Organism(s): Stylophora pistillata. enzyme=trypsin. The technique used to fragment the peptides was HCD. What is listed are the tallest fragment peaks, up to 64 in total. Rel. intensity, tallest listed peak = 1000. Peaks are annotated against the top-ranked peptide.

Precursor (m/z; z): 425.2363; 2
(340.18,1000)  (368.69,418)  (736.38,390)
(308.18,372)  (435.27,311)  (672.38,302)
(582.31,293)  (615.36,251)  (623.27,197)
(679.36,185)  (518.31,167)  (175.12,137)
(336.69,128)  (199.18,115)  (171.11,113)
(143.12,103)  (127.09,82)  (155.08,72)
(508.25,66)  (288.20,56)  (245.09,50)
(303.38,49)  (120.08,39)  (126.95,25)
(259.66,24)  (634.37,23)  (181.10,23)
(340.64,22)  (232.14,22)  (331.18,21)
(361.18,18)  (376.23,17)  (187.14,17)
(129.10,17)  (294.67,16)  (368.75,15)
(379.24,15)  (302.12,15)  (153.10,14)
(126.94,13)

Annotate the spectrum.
{"340.18": "y5++", "368.69": "y6++", "736.38": "y6", "308.18": "y5-CH4SO++", "435.27": "y3", "672.38": "y6-CH4SO", "582.31": "y4", "615.36": "y5-CH4SO", "679.36": "y5", "518.31": "y4-CH4SO", "175.12": "y1", "336.69": "y6-CH4SO++", "171.11": "b2", "143.12": "a2", "127.09": "internal-GP-CO", "155.08": "internal-GP", "288.20": "y2", "245.09": "internal-PM[Oxidation]", "120.08": "imm(F)", "302.12": "internal-GPM[Oxidation]", "153.10": "b2-H2O"}

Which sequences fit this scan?
1) LGPM[Oxidation]FLR	near certain, 99%

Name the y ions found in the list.
y1, y2, y3, y4, y5 and y6.